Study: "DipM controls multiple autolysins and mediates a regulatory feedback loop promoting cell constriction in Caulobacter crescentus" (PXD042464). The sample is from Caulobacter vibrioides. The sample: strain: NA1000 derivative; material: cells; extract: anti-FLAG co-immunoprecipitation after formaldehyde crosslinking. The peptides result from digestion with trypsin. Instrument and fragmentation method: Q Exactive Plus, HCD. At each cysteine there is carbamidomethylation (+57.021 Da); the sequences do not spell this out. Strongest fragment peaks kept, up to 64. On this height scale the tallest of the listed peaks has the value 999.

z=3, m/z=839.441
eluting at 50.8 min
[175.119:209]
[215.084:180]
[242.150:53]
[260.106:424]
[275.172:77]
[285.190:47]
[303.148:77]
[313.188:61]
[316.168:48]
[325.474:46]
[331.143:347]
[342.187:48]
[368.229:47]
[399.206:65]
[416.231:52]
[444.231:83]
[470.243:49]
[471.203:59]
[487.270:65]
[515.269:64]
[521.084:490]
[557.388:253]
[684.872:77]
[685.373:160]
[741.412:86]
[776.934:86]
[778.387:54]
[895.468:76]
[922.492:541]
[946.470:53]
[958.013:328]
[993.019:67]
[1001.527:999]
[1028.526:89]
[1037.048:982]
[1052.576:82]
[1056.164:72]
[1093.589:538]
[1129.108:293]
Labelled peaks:
m/z 1001.527: y18++
m/z 1037.048: y19++
m/z 922.492: y16++
m/z 1093.589: y20++
m/z 260.106: b3
m/z 331.143: b4
m/z 958.013: y17++
m/z 1129.108: y21++
m/z 557.388: y4
m/z 175.119: y1
m/z 1028.526: y19-NH3++
m/z 741.412: y13++
m/z 776.934: y14++
m/z 444.231: b5
m/z 1052.576: y9-NH3
m/z 303.148: a4
m/z 684.872: y12++
m/z 993.019: y18-NH3++
m/z 487.270: a6
m/z 515.269: b6
m/z 313.188: internal QAI
m/z 242.150: internal AIG
m/z 416.231: a5
m/z 316.168: internal MAL
Match: GAMALASAYQAIGQNPQATDLIRR
ID confidence: probable
Mods: none
Elemental formula: C107H178N34O34S
Calculated mass: 2515.2965 Da
Cleavages seen: 11 of 23
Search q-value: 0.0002
Protein: Soluble lytic murein transglycosylase SdpA (sdpA, A0A0H3C7P1)
Location: 155-178
Observed mass: 2515.301 Da
Peptide ends: one end was not made by the enzyme